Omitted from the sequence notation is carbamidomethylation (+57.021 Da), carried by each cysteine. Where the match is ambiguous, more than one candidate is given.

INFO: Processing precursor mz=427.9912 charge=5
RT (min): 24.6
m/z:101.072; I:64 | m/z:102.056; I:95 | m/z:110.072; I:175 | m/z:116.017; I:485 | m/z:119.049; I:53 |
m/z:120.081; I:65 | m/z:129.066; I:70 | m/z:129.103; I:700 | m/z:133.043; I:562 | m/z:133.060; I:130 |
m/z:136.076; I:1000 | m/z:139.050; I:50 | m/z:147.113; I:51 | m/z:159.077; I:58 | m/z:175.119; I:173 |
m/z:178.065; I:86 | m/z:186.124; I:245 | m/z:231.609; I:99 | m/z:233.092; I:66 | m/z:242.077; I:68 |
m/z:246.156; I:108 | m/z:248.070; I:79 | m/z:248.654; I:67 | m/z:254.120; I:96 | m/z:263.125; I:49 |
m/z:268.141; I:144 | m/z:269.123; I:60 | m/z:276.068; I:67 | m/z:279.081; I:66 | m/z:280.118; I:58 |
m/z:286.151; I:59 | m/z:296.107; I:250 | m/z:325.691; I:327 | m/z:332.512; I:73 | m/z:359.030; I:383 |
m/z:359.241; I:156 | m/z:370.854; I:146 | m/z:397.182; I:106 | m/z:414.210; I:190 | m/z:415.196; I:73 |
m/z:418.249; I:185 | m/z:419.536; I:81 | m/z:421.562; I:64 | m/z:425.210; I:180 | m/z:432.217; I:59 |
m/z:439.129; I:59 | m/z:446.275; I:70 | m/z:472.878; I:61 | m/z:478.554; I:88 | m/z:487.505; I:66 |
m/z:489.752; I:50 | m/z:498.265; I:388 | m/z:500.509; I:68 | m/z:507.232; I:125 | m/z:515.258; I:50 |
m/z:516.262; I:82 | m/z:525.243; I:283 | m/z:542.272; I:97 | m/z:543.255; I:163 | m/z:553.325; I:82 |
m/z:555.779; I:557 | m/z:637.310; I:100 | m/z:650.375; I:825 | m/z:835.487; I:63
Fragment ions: 175.12 -> y1 +R, 246.16 -> y2 +A, 359.24 -> y3 +L, 248.65 -> y4(2+) +H, 553.33 -> y5 +G, 650.38 -> y6 +P, 325.69 -> y6(2+), 835.49 -> y8 +GK, 418.25 -> y8(2+), 498.27 -> y9(2+) +C, 332.51 -> y9(3+), 555.78 -> y10(2+) +N(deam), 370.85 -> y10(3+), 637.31 -> y11(2+) +Y, 425.21 -> y11(3+), 478.55 -> y12(3+) +C, 286.15 -> b2 +ER, 415.20 -> b3 +E, 543.26 -> b4 +Q, 489.75 -> y9-NH3(2+), 268.14 -> b2-H2O, 269.12 -> b2-NH3, 397.18 -> b3-H2O, 525.24 -> b4-H2O, 263.13 -> b4-H2O(2+), 102.06 -> a1, 515.26 -> a4, 186.12 -> int GK, 248.07 -> int N(deam)C-CO, 276.07 -> int N(deam)C, 414.21 -> int REQ, 439.13 -> int CYN(deam), 101.07 -> imm(Q), 110.07 -> imm(H), 133.04 -> imm(C(cam)), 136.08 -> imm(Y)
Leading candidate: EREQCCYN(deam)CGKPGHLAR (99%)
Molecular formula: C85H134N30O29S3 | Precursor mass error: +4.7 ppm | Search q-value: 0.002 | Species: Homo sapiens | Order not fixed by the main ion series: E1-R2, G10-K11

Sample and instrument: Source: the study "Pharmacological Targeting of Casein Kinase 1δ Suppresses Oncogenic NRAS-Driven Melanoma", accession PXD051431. Species of origin: Homo sapiens. Recorded for this sample: strain: SK-MEL-103; material: cells; treatment: bait: empty vector (FLAG-S); extract: tandem affinity purification (anti-FLAG then S-protein). Enzyme: trypsin. Mass spectrometer: Q Exactive. Fragmentation method: HCD.